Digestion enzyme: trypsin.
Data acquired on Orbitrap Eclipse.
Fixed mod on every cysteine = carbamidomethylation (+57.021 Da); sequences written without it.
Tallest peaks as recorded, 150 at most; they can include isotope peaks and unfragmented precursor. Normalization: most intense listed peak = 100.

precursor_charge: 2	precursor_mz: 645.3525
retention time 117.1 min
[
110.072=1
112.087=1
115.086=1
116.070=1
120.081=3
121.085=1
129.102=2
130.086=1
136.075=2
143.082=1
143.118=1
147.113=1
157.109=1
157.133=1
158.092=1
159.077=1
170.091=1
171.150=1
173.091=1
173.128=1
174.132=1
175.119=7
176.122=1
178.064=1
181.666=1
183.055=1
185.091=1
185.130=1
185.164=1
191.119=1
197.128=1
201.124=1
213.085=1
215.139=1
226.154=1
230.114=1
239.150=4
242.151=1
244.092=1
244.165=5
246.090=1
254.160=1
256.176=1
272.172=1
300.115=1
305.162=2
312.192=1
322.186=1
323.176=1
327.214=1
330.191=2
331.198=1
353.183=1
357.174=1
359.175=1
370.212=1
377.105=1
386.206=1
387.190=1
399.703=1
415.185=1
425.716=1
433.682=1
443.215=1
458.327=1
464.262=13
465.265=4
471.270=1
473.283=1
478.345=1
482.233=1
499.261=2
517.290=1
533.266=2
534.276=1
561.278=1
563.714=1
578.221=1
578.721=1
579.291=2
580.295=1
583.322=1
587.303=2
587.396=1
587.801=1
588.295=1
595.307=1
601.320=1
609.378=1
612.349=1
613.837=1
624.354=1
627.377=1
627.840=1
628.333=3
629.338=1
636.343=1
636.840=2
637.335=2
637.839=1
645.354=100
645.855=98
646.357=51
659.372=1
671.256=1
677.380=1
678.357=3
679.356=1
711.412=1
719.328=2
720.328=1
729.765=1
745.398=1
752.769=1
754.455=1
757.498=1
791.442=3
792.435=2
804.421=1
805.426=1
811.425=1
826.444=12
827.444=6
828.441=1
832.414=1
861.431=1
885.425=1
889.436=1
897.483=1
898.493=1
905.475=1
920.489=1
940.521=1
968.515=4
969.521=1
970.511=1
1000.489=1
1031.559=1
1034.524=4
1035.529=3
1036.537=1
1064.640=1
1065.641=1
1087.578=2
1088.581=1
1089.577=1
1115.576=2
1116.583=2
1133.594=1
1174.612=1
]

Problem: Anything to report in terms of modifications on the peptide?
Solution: No, nothing to report.

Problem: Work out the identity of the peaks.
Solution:
y(1) +R: 175.119
y(2) +F: 322.186
y(4) +AA: 464.262
y(5) +D: 579.291
y(6) +V: 678.357
y(7) +I: 791.442
y(8) +E: 920.489
y(9) +N: 1034.524
b(2) +VR: 256.176
b(4) +NE: 499.261
b(5) +I: 612.349
b(6) +V: 711.412
b(7) +D: 826.444
b(8) +A: 897.483
b(9) +A: 968.515
b(10) +F: 1115.576
y(1)-H2O: 157.109
y(1)-NH3: 158.092
y(2)-NH3: 305.162
y(5)-H2O: 561.278
y(10)-NH3²⁺: 587.303
b(2)-NH3: 239.150
b(4)-NH3: 482.233
a(4): 471.270
a(9): 940.521
parent-H2O²⁺: 636.343
parent-NH3²⁺: 636.840
parent²⁺: 645.354
int(AA-CO): 115.086
int(AA): 143.082
int(NE): 244.092
imm R-NH3: 112.087
imm F: 120.081
imm F isotope: 121.085
y(1) isotope: 176.122
y(4) isotope: 465.265
y(5) isotope: 580.295
y(10)-NH3²⁺ isotope: 587.801
parent²⁺ isotope: 645.855
parent²⁺ 2nd isotope: 646.357
y(6) isotope: 679.356
b(7) isotope: 827.444
b(7) 2nd isotope: 828.441
b(8) isotope: 898.493
b(9) isotope: 969.521
y(9) isotope: 1035.529
y(9) 2nd isotope: 1036.537
b(10) isotope: 1116.583

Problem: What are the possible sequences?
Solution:
1) VRNEIVDAAFR | 99%

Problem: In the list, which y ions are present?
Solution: y1, y2, y4, y5, y6, y7, y8 and y9.

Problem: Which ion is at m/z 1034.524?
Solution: The signal at m/z 1034.524 corresponds to y(9), namely the last 9 residues (NEIVDAAFR), charge 1+.

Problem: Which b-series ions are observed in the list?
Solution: b2, b4, b5, b6, b7, b8, b9 and b10.

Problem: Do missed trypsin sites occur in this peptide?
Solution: Missed after R2; count 1.